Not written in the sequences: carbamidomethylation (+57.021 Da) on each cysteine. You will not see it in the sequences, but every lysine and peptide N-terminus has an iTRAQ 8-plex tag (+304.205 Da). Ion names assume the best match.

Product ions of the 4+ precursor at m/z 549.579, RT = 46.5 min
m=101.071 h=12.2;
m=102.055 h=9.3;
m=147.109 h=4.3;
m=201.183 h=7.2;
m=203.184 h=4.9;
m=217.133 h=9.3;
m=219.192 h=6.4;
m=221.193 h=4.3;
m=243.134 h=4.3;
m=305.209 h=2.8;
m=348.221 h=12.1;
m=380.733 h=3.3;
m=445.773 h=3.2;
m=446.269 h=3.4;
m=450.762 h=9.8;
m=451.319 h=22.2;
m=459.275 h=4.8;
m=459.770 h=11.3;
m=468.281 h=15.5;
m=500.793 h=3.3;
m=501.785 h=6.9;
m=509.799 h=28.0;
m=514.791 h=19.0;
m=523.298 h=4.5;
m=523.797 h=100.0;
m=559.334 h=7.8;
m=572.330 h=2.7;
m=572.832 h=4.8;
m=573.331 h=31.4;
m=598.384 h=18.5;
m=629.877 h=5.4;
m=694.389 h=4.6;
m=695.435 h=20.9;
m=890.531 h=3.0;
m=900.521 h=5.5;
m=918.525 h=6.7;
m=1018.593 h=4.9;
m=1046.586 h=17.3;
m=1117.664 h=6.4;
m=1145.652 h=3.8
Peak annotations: 451.319 is y1; 598.384 is y2; 695.435 is y3; 348.221 is y3++; 380.733 is b4++; 918.525 is b6; 459.770 is b6++; 1046.586 is b7; 523.797 is b7++; 1145.652 is b8; 573.331 is b8++; 629.877 is b9++; 694.389 is b10++; 900.521 is b6-H2O; 450.762 is b6-H2O++; 514.791 is b7-H2O++; 890.531 is a6; 1018.593 is a7; 1117.664 is a8; 243.134 is LE internal; 101.071 is immonium Q; 102.055 is immonium E; 305.209 is tag ion
Call: RVAEGTQVLELPFK
Match confidence: confident, 99%
Formula: C86[13C]14H167N25[15N]2O27
Calculated mass: 2194.2935 Da
Backbone bonds with an ion: 9 of 13
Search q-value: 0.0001
Protein match: Antithrombin-III (SERPINC1, A0A452E4U5)
Location: 295-308
Neutral mass: 2194.287 Da
Order taken from the database: R1-E4, G5-T6

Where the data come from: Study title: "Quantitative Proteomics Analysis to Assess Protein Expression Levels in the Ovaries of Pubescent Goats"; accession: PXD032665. Material from Capra hircus was analysed. Sample conditions: strain: Anhui white goat; material: ovary; itraq mix: prepubertal and pubertal ovaries. Protease: trypsin. The mass spectrometer was Q Exactive HF.